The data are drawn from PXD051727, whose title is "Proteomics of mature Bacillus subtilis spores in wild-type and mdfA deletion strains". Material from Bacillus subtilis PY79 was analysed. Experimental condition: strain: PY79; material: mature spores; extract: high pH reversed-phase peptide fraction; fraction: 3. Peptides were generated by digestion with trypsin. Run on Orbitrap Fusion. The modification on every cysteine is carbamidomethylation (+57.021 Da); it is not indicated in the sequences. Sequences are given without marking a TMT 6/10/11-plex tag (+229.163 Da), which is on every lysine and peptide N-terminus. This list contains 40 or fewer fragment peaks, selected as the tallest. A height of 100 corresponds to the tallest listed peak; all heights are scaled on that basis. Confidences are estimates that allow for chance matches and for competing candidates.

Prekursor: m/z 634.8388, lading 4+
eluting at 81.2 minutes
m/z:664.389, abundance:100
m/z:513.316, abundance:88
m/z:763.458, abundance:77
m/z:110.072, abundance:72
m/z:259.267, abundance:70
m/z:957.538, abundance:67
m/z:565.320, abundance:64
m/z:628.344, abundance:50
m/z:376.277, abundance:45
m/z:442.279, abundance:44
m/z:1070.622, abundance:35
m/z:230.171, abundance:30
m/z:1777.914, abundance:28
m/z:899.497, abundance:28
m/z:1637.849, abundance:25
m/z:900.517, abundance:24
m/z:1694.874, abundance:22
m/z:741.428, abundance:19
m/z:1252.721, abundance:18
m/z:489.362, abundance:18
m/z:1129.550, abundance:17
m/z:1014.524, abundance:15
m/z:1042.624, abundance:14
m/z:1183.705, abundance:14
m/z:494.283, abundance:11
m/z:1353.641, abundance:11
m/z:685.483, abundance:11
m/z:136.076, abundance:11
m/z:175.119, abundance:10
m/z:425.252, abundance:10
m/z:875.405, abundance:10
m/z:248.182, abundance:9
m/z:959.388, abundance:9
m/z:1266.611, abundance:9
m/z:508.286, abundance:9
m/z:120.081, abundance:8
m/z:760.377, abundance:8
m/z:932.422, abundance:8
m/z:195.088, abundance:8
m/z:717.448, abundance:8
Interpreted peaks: 175.119 = y_1+ | 442.279 = y_4+ | 513.316 = y_5+ | 628.344 = y_6+ | 741.428 = y_7+ | 899.497 = y_9+ | 1014.524 = y_10+ | 1129.550 = y_11+ | 1266.611 = y_12+ | 1353.641 = y_13+ | 494.283 = b_2+ | 565.320 = b_3+ | 664.389 = b_4+ | 763.458 = b_5+ | 900.517 = b_6+ | 957.538 = b_7+ | 1070.622 = b_8+ | 1183.705 = b_9+ | 508.286 = b_12+++ | 1637.849 = b_13+ | 1694.874 = b_14+ | 425.252 = y_4-NH3+ | 1252.721 = b_10-H2O+ | 1777.914 = b_15-H2O+ | 1042.624 = a_8+ | 195.088 = internal HG | 110.072 = Imm-H | 136.076 = Imm-Y | 230.171 = intact tag
Best match: YTAVVHGLISHDDGTIDAPIGR (almost certain, 99%)
Precursor mass error: -0.9 ppm | Explained intensity: 82% | Bonds covered: 18 of 21 | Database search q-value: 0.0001 | Protein's organism: Bacillus subtilis | Neutral mass: 2535.326 Da | Residues the ladder does not order: Y1-T2, P19-G21